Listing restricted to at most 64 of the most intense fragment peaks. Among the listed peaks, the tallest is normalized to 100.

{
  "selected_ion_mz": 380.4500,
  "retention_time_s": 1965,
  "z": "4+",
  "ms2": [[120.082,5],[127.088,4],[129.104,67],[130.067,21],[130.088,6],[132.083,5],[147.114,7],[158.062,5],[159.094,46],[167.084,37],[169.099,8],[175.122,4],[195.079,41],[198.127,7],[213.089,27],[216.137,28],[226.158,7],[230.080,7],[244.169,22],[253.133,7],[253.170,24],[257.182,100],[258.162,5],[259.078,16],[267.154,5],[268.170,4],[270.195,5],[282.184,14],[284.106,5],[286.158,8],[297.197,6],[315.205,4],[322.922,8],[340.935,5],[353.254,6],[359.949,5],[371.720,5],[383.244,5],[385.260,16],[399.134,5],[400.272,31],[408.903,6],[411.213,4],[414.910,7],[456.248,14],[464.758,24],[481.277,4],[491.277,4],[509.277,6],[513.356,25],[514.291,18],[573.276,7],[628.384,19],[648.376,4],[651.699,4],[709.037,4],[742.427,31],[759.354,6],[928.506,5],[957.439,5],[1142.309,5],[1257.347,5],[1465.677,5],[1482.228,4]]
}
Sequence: EM(ox)SKVWNDLRPK
Confidence in the match: secure
Modifications: oxidation on M2 | Chemical formula: C66H107N19O20S | Protein's organism: Homo sapiens | Precursor neutral mass: 1517.771 Da | Residues whose order the peaks leave open: E1-M2, S3-K4
Ions assigned: 129.104 [y1-H2O], 130.088 [y1-NH3], 147.114 [y1], 159.094 [W immonium], 198.127 [int(SK-H2O)], 213.089 [b2-CH4SO], 216.137 [int(SK)], 226.158 [y2-H2O], 230.080 [int(ND)], 244.169 [y2], 257.182 [y4^2], 258.162 [int(VW-CO)], 259.078 [b2-H2O], 270.195 [int(LR)], 286.158 [int(VW)], 297.197 [int(SKV-H2O)], 315.205 [int(SKV)], 371.720 [y6^2], 383.244 [y3-NH3], 400.272 [y3], 414.910 [y10^3], 456.248 [y7-NH3^2], 464.758 [y7^2], 513.356 [y4], 514.291 [y8^2], 573.276 [b5-H2O], 628.384 [y5], 742.427 [y6], 759.354 [b6-H2O], 928.506 [y7]

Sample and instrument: Taxon: Homo sapiens. Proteins were proteolysed with trypsin. Frag. method: HCD.